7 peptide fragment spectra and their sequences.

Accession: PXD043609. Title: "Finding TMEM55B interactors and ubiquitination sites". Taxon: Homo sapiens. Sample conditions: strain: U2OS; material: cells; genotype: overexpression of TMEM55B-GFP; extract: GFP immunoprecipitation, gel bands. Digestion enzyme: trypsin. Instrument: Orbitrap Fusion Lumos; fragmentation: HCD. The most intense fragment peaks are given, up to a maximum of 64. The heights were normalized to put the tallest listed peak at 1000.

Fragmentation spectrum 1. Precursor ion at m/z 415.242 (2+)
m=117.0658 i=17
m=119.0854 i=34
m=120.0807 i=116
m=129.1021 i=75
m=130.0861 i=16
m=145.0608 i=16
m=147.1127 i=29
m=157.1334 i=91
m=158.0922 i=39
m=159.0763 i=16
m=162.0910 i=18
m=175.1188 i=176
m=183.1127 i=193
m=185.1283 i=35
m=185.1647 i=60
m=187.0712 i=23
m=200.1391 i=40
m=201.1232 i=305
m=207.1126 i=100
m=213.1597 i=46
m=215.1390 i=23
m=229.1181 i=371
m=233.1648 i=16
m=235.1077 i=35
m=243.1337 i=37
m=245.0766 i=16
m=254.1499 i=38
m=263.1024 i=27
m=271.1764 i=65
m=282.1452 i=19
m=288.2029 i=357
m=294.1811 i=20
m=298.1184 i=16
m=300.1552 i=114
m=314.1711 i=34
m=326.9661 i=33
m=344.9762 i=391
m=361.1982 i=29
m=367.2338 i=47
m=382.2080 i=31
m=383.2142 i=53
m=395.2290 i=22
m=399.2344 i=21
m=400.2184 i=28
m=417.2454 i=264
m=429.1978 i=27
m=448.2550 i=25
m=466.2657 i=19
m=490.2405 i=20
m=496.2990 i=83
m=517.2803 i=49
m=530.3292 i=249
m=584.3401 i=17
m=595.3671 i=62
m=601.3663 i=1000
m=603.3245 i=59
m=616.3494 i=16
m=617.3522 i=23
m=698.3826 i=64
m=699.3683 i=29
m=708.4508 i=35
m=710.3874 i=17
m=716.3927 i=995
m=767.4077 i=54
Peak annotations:
AL-CO internal	157.1334
y1-NH3	158.0922
DA-CO internal	159.0763
y1	175.1188
AL internal	185.1283
DA internal	187.0712
a2	201.1232
LE-CO internal	215.1390
b2	229.1181
LE internal	243.1337
y2-NH3	271.1764
b3-H2O	282.1452
y2	288.2029
b3	300.1552
ALE internal	314.1711
b4-H2O	395.2290
y3-H2O	399.2344
y3-NH3	400.2184
y3	417.2454
DALE internal	429.1978
y4	530.3292
y5-NH3	584.3401
y5	601.3663
y6-H2O	698.3826
y6-NH3	699.3683
y6	716.3927
Top hit: LDALELR - 0.99

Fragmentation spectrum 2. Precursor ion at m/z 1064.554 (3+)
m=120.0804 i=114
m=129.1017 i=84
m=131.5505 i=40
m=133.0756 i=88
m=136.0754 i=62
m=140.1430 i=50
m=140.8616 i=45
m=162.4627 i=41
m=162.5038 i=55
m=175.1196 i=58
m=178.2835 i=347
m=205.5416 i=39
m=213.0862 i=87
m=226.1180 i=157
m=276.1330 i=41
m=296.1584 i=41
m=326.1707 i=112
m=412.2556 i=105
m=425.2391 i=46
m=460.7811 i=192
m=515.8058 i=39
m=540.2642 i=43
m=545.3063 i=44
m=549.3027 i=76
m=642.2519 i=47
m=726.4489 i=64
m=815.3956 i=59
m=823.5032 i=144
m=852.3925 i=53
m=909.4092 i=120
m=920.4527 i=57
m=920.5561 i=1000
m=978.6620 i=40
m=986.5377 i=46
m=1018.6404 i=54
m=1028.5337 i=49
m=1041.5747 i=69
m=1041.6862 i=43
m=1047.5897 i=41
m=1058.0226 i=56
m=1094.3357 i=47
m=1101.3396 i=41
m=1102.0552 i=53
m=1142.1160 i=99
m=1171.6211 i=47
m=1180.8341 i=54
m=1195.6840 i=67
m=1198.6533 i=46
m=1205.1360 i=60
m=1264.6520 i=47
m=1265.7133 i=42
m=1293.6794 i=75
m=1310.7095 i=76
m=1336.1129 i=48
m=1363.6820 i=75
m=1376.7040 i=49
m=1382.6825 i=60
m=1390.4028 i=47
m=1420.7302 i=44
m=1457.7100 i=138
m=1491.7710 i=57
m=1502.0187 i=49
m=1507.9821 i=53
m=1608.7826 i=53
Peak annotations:
imm. F	120.0804
y1	175.1196
DP internal	213.0862
PQ internal	226.1180
FQ internal	276.1330
PPT internal	296.1584
PDL internal	326.1707
y7++	412.2556
VPDL internal	425.2391
y8++	460.7811
y9-H2O++	515.8058
PDLVD internal	540.2642
PPTPGV internal	549.3027
b5	642.2519
y6	726.4489
y7	823.5032
b7	852.3925
b8	909.4092
y8	920.5561
y21++	1142.1160
y10	1195.6840
y11-NH3	1293.6794
y11	1310.7095
b14	1457.7100
Top hit: DWDPQPLGPPTPGVPDLVDFQPPPELVLR - 0.90

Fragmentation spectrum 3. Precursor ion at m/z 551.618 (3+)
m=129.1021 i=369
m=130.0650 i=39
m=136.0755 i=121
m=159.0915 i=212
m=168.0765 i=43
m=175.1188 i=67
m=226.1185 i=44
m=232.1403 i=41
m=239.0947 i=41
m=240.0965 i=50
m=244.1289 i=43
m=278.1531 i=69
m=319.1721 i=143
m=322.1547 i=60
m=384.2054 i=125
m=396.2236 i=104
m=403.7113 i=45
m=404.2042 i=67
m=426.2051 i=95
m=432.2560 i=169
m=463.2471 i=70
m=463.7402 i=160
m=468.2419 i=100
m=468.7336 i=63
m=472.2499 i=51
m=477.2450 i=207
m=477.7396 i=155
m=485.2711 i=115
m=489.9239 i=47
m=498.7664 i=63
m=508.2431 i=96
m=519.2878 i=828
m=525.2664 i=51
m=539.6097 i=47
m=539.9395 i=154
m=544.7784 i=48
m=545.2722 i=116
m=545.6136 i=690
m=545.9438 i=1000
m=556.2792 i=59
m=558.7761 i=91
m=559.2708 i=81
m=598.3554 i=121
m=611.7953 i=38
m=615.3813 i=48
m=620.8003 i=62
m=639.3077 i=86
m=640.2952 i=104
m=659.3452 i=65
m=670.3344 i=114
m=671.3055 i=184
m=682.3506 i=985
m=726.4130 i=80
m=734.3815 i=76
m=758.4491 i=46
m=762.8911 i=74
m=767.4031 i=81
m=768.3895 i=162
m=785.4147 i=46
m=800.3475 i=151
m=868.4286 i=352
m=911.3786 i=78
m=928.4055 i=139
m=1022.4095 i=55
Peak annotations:
imm. Y	136.0755
imm. W	159.0915
b2-H2O	168.0765
y1	175.1188
y2	232.1403
DK internal	244.1289
y3	319.1721
b7-H2O++	384.2054
b4-NH3	396.2236
y7-NH3++	426.2051
y4	432.2560
b8-H2O++	477.2450
b8-NH3++	477.7396
y12+++	489.9239
y8++	498.7664
y5	519.2878
b5-NH3	525.2664
prec-H2O+++	545.6136
prec-NH3+++	545.9438
y9++	556.2792
b9-H2O++	558.7761
b9-NH3++	559.2708
y10-H2O++	611.7953
y10++	620.8003
b6-H2O	639.3077
b6-NH3	640.2952
y11++	670.3344
y6	682.3506
y12++	734.3815
y13++	762.8911
b7-H2O	767.4031
b7-NH3	768.3895
b7	785.4147
y7	868.4286
Top hit: QGKVEDKWYSLSGR - 0.99

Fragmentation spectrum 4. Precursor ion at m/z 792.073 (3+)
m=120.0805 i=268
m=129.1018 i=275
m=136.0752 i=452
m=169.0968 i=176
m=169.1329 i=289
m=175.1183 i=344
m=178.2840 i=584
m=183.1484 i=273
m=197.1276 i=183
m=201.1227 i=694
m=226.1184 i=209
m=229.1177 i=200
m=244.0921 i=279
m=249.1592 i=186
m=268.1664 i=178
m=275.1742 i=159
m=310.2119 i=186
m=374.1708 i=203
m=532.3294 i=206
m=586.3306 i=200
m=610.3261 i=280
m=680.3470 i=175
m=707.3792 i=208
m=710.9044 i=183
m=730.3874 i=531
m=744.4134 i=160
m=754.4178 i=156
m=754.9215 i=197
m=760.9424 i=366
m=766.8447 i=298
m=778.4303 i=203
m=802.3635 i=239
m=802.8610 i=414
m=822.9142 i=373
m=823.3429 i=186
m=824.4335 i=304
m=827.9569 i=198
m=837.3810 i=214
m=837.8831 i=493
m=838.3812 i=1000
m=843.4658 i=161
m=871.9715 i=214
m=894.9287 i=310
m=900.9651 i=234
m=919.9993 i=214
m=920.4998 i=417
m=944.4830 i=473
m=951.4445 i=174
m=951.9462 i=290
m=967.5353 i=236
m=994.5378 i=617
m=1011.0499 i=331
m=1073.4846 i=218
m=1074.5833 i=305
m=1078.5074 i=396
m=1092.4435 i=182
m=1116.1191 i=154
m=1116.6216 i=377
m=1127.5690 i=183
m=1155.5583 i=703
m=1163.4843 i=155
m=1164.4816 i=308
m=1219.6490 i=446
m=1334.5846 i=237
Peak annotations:
imm. Y	136.0752
y1	175.1183
b3	374.1708
y4	532.3294
y10++	610.3261
b6	730.3874
y14++	822.9142
y6	824.4335
y15++	900.9651
y16++	944.4830
y8	994.5378
a10	1127.5690
b10	1155.5583
y10	1219.6490
Top hit: (pyro)-QVYLSRPPAC(cam)PQGLYELMLR - 0.90

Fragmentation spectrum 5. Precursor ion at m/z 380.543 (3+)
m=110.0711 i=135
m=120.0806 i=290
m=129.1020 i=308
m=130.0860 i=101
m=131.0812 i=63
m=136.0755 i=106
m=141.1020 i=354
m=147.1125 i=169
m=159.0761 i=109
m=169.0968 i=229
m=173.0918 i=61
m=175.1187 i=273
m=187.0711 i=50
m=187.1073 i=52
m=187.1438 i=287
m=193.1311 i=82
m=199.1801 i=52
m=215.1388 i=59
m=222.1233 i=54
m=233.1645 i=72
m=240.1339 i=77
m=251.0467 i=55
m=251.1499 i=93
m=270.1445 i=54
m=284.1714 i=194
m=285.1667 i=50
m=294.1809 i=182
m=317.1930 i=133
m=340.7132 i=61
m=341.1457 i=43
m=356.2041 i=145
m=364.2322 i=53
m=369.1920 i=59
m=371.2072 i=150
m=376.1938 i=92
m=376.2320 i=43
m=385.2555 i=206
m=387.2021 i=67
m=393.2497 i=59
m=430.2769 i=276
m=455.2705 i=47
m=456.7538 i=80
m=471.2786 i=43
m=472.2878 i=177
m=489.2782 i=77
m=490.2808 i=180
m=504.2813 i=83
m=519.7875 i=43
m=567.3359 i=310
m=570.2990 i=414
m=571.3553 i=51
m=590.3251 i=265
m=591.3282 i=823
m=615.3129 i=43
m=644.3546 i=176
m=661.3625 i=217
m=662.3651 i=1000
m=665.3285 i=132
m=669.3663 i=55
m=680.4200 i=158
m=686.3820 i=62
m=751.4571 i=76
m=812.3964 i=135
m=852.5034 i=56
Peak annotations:
imm. H	110.0711
a2	131.0812
b2	159.0761
y1	175.1187
y5++	284.1714
y3	317.1930
y6++	340.7132
y7++	376.2320
y4	430.2769
y10++	519.7875
y5	567.3359
y6	680.4200
y7	751.4571
y8	852.5034
Top hit: TGETALHLAAR - 0.99

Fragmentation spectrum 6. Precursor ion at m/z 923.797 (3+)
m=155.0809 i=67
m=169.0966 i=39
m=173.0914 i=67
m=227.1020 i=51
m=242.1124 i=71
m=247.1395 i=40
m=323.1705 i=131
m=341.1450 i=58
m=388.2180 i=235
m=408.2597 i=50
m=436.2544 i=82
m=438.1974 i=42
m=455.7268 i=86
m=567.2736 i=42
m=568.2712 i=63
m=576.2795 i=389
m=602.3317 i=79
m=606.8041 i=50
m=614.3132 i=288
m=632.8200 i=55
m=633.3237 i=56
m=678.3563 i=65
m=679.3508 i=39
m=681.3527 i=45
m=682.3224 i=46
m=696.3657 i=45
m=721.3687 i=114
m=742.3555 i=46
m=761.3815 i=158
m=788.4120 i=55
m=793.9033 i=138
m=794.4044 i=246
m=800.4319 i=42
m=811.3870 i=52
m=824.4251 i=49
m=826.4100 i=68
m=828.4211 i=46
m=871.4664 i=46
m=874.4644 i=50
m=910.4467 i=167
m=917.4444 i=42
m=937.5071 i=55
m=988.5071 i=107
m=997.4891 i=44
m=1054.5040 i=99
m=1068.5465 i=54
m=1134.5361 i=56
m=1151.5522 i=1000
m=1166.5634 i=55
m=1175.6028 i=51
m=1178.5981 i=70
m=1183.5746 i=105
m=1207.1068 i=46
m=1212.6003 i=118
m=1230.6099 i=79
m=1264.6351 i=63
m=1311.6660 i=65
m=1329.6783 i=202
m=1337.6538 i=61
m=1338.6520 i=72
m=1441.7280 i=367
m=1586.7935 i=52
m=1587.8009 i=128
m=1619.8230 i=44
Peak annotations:
b2-H2O	155.0809
PA internal	169.0966
b2	173.0914
PGS internal	242.1124
PGPA internal	323.1705
b4-NH3	341.1450
PGPAL internal	436.2544
y8++	455.7268
y11-H2O++	567.2736
y11++	576.2795
y12++	632.8200
y12++ 13C	633.3237
b8-H2O	678.3563
b8	696.3657
y6	742.3555
y16++	793.9033
y16++ 13C	794.4044
b9	824.4251
y8	910.4467
b10	937.5071
y10	1054.5040
b11	1068.5465
y11	1151.5522
b12	1183.5746
y12	1264.6351
b14	1337.6538
b14 13C	1338.6520
y16	1586.7935
Top hit: ATGQGPLAQLMDPGPALPGSPANSHTQR - 0.90

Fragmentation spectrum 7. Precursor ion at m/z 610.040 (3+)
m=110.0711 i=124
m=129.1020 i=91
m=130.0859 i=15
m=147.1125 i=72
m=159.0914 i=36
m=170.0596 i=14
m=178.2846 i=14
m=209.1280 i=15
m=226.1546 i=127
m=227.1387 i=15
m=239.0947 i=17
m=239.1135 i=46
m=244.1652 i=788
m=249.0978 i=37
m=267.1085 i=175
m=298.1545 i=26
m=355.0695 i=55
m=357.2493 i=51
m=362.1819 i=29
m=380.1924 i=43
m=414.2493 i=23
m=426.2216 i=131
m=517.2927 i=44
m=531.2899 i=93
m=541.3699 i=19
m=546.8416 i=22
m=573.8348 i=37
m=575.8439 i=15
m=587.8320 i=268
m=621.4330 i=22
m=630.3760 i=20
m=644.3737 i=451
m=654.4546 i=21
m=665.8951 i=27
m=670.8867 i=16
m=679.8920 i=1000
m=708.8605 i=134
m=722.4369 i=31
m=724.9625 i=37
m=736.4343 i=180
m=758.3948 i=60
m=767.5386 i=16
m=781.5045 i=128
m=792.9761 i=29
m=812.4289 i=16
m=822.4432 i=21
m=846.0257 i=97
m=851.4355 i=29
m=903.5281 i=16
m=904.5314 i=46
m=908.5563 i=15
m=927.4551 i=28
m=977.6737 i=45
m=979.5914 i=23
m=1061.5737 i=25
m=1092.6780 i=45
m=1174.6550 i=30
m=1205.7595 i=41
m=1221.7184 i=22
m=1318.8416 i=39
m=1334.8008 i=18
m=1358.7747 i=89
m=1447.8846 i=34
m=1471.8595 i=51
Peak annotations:
imm. H	110.0711
y1-H2O	129.1020
y1-NH3	130.0859
y1	147.1125
y2-H2O	226.1546
y2-NH3	227.1387
a2	239.1135
y2	244.1652
b2-H2O	249.0978
b2	267.1085
y3	357.2493
b3-H2O	362.1819
b3	380.1924
b7++	426.2216
b9++	531.2899
y5	541.3699
b10++	587.8320
PLLLAI internal	621.4330
b11++	644.3737
y6	654.4546
b12-H2O++	670.8867
b12++	679.8920
y13++	724.9625
b13++	736.4343
y7	767.5386
y14++	781.5045
b14++	792.9761
y15++	846.0257
b7	851.4355
y9	977.6737
b9	1061.5737
b10	1174.6550
b12	1358.7747
b13	1471.8595
Top hit: HEILSRDPLLLAIIPK - 0.99